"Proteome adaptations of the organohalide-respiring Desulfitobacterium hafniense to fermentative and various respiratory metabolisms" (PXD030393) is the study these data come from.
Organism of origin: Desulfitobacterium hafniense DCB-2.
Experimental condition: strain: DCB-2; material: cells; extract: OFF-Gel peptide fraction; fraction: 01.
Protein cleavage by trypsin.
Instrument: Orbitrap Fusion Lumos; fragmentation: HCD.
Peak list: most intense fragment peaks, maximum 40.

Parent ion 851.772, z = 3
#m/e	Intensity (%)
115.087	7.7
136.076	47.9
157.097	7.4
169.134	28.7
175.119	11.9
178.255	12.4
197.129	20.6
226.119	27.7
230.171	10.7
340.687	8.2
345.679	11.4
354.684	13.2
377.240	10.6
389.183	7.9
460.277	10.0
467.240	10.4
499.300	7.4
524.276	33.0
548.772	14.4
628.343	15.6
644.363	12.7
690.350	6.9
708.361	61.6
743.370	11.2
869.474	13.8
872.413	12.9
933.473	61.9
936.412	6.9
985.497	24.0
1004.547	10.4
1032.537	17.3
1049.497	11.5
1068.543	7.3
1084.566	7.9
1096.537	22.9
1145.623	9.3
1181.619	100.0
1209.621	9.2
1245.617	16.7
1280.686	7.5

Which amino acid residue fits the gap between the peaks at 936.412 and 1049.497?
Gap 113.085: leucine or isoleucine (L/I), residue mass 113.084.

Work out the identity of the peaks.
y1 +R (175.119), y8 (936.412), y9 +L (1049.497), y11 +PV (1245.617), b1 +(+229.16)-F (377.240), b2 +M(+15.99) (524.276), b4 +PS (708.361), b6 +PQ (933.473), b7 +Y (1096.537), b8 +L (1209.621), y5-CH4SO (499.300), y6-CH4SO (628.343), y7-CH4SO (743.370), y8-CH4SO (872.413), y9-CH4SO (985.497), y10-CH4SO (1084.566), y12-CH4SO (1280.686), b2-CH4SO (460.277), b4-CH4SO (644.363), b4-H2O (690.350), b6-CH4SO (869.474), b7-CH4SO (1032.537), b8-CH4SO (1145.623), a7 (1068.543), a8 (1181.619), int VP-CO (169.134), int VP (197.129), int PQ (226.119), int PQY (389.183), imm(Y) (136.076), whole tag (230.171)

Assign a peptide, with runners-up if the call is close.
(+229.16)-FM(+15.99)PSPQYLVPVLEDEVM(+15.99)AAR
Conf.: 99%

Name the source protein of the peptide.
Uncharacterized protein (Dhaf_0102, B8FY66), residues 195 to 214.

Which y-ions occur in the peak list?
y1, y8, y9 and y11.